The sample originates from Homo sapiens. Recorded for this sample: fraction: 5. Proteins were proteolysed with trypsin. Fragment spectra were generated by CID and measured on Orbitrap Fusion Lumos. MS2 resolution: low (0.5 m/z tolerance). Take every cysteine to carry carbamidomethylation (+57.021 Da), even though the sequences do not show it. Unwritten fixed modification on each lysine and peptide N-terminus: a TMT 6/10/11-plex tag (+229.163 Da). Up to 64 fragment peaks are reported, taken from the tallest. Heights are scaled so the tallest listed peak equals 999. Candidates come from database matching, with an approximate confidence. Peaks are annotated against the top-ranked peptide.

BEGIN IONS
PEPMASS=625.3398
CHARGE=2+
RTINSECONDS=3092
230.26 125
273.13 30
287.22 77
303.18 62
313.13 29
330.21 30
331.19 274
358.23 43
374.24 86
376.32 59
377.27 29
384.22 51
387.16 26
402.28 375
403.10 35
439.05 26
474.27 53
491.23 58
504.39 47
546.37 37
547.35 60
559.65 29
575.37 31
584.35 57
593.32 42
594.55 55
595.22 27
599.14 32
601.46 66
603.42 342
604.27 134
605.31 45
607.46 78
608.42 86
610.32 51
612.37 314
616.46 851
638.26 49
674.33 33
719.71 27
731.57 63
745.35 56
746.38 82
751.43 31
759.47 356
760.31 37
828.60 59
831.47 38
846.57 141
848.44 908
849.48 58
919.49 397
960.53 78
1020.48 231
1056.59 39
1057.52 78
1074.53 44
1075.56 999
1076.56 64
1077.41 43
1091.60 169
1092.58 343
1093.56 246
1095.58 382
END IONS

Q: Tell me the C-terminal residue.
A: Residue: arginine (R).

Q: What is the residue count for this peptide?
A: 9 amino acid residues.

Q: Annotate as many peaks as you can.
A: [(491.23, "y4"), (638.26, "y5 +F"), (751.43, "y6 +L"), (376.32, "y6(2+)"), (848.44, "y7 +P"), (919.49, "y8 +A"), (331.19, "b1 +T"), (402.28, "b2 +A"), (612.37, "b4 +PL"), (759.47, "b5 +F"), (846.57, "b6 +S"), (960.53, "b7 +N"), (1075.56, "b8 +D"), (273.13, "y2-17"), (387.16, "y3-17"), (474.27, "y4-17"), (831.47, "y7-17"), (384.22, "b2-18"), (1057.52, "b8-18"), (303.18, "a1"), (374.24, "a2"), (616.46, "precursor-18(2+)"), (403.10, "b2 13C"), (760.31, "b5 13C"), (849.48, "y7 13C"), (1076.56, "b8 13C")]

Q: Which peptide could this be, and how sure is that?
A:
* TAPLFSNDR, probability 0.99

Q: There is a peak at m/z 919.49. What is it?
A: The peak at m/z 919.49 comes from y8, that is, the last 8 residues (APLFSNDR), charge 1+.

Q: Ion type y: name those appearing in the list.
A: y4, y5, y6, y7 and y8.

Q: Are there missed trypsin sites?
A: Missed sites: 0.